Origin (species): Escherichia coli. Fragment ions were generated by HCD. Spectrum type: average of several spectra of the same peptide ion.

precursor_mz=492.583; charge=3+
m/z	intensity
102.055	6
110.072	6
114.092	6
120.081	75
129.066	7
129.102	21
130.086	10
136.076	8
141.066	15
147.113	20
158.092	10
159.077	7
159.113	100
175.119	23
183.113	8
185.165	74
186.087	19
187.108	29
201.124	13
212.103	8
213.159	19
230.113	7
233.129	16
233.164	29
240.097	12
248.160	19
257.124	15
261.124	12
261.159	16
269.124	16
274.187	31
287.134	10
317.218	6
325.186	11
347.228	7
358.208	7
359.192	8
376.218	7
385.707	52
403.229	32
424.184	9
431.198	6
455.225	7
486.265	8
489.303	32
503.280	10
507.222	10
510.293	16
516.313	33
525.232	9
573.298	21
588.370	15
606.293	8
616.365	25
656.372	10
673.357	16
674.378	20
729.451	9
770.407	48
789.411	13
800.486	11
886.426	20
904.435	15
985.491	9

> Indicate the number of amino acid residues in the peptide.
Its length is 14 residues.

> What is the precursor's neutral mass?
It is 1474.727 Da, since (m/z − 1.00728) × 3 gives that value.

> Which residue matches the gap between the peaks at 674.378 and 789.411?
Taking the difference yields 115.033, in agreement with aspartate (D), residue mass 115.027.

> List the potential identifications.
SVGTQVDDGTLEVR
Probability: 0.99

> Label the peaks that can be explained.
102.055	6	imm. E
110.072	6	unassigned
114.092	6	unassigned
120.081	75	unassigned
129.066	7	unassigned
129.102	21	unassigned
130.086	10	unassigned
136.076	8	unassigned
141.066	15	unassigned
147.113	20	unassigned
158.092	10	y1-NH3
159.077	7	unassigned
159.113	100	a2
175.119	23	y1
183.113	8	unassigned
185.165	74	unassigned
186.087	19	unassigned
187.108	29	b2
201.124	13	unassigned
212.103	8	unassigned
213.159	19	unassigned
230.113	7	unassigned
233.129	16	unassigned
233.164	29	unassigned
240.097	12	unassigned
248.160	19	unassigned
257.124	15	unassigned
261.124	12	unassigned
261.159	16	unassigned
269.124	16	GTQ-H2O internal
274.187	31	y2
287.134	10	GTQ internal
317.218	6	unassigned
325.186	11	unassigned
347.228	7	unassigned
358.208	7	unassigned
359.192	8	unassigned
376.218	7	unassigned
385.707	52	unassigned
403.229	32	y3
424.184	9	unassigned
431.198	6	unassigned
455.225	7	b5-H2O
486.265	8	unassigned
489.303	32	unassigned
503.280	10	unassigned
507.222	10	unassigned
510.293	16	unassigned
516.313	33	y4
525.232	9	unassigned
573.298	21	unassigned
588.370	15	unassigned
606.293	8	unassigned
616.365	25	unassigned
656.372	10	y6-H2O
673.357	16	unassigned
674.378	20	y6
729.451	9	unassigned
770.407	48	unassigned
789.411	13	y7
800.486	11	unassigned
886.426	20	y8-H2O
904.435	15	y8
985.491	9	y9-H2O